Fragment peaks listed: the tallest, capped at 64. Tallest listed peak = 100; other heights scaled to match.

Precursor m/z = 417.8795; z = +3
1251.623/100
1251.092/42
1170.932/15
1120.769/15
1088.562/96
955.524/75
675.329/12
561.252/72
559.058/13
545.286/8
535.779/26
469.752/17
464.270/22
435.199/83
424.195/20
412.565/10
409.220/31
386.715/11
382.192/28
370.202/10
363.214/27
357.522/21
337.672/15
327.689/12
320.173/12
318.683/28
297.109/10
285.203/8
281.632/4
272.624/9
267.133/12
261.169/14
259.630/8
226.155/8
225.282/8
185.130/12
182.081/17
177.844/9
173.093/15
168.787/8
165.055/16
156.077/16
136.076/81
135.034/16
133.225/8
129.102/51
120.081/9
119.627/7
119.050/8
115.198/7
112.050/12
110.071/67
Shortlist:
1. YRDKRVHDY (confidence 99%)
Modified residues: none; Precursor mass error: +0.8 ppm; Bond coverage: 5 of 8; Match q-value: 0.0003; From protein: YTH domain-containing protein 1 (YTHDC1, Q96MU7); Protein positions: 648-656; Organism: Homo sapiens; Observed mass: 1250.617 Da; Order taken from the database: K4-H7
Fragment ions:
1251.623/100 "precursor"
1251.092/42 "?"
1170.932/15 "?"
1120.769/15 "?"
1088.562/96 "y8"
955.524/75 "b7"
675.329/12 "?"
561.252/72 "?"
559.058/13 "?"
545.286/8 "b4-H2O"
535.779/26 "b8^2"
469.752/17 "b7-NH3^2"
464.270/22 "?"
435.199/83 "b3"
424.195/20 "?"
412.565/10 "?"
409.220/31 "y6^2"
386.715/11 "?"
382.192/28 "?"
370.202/10 "?"
363.214/27 "?"
357.522/21 "?"
337.672/15 "?"
327.689/12 "?"
320.173/12 "b2"
318.683/28 "?"
297.109/10 "y2"
285.203/8 "int(KR)"
281.632/4 "?"
272.624/9 "?"
267.133/12 "?"
261.169/14 "?"
259.630/8 "?"
226.155/8 "?"
225.282/8 "?"
185.130/12 "?"
182.081/17 "y1"
177.844/9 "?"
173.093/15 "?"
168.787/8 "?"
165.055/16 "?"
156.077/16 "?"
136.076/81 "imm Y"
135.034/16 "?"
133.225/8 "?"
129.102/51 "?"
120.081/9 "?"
119.627/7 "?"
119.050/8 "?"
115.198/7 "?"
112.050/12 "?"
110.071/67 "imm H"

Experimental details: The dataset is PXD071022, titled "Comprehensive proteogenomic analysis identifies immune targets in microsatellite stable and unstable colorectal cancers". Species: Homo sapiens. The sample: material: primary tumor tissue (colon); clinical group: colorectal adenocarcinoma; extract: HLA class I peptides (W6/32 immunoprecipitation). The spectra come from peptides that were not subjected to protease digestion. Data acquired on Orbitrap Ascend.